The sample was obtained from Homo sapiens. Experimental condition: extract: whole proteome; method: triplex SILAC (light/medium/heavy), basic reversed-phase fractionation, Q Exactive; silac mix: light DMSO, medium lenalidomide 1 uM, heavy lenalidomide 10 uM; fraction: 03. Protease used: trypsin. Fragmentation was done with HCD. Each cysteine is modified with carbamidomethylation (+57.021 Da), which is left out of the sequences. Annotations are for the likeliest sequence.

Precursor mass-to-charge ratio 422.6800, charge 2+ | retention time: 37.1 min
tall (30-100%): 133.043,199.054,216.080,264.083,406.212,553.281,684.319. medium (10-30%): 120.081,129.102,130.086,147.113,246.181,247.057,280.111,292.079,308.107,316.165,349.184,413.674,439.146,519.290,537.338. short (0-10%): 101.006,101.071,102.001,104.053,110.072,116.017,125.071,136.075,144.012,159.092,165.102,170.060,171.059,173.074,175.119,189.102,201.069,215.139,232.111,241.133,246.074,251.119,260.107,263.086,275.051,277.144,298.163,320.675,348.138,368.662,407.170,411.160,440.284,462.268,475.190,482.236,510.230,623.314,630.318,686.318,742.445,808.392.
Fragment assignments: 147.11 (y1) | 246.18 (y2) | 406.21 (y3) | 553.28 (y4) | 277.14 (y4++) | 684.32 (y5) | 292.08 (b2) | 439.15 (b3) | 129.10 (y1-H2O) | 130.09 (y1-NH3) | 133.04 (a1) | 264.08 (a2) | 413.67 (p-H2O++) | 232.11 (internal-CV-CO) | 260.11 (internal-CV) | 280.11 (internal-FC-CO) | 308.11 (internal-FC) | 104.05 (immonium M) | 120.08 (immonium F)
Assignment: CMFCVK
Reliability: 98%
Lower-ranked matches: none
Elemental formula: C35H57N9O9S3; Calculated monoisotopic mass: 843.3441 Da; Source protein: Differentially expressed in FDCP 6 homolog (DEF6, Q9H4E7); Position in protein: 279-284; Taxon: Homo sapiens; Neutral mass: 843.345 Da; Residues the ladder does not order: none